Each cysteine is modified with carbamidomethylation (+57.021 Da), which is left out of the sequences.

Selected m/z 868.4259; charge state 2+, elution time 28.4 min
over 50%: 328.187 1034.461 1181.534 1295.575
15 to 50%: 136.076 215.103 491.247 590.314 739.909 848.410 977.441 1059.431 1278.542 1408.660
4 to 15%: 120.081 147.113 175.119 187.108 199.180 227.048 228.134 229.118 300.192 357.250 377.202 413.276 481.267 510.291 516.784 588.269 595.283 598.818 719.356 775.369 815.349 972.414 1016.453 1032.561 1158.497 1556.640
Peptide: VDIINFGEEEVNTEK
Match confidence: 0.99
Formula: C75H118N18O29; Error: +3.5 ppm; Share of listed intensity explained: 70%; Bonds covered: 11 of 14; Measured neutral mass: 1734.837 Da
Assigned peaks: y1 = 147.113, y3 = 377.202, y4 = 491.247, y5 = 590.314, y6 = 719.356, y8 = 977.441, y9 = 1034.461, y10 = 1181.534, y11 = 1295.575, y12 = 1408.660, b2 = 215.103, b3 = 328.187, y9-H2O = 1016.453, y11-NH3 = 1278.542, a2 = 187.108, a3 = 300.192, int IN = 228.134, int DI = 229.118, imm F = 120.081

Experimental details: The sample was sourced from Homo sapiens. Experimental condition: run type: fraction series; strain: Hep3B; material: cells; health: hepatocellular carcinoma; method: Q Exactive, data-dependent LC-MS/MS; fraction: fraction 22. Note that fragmentation was by HCD.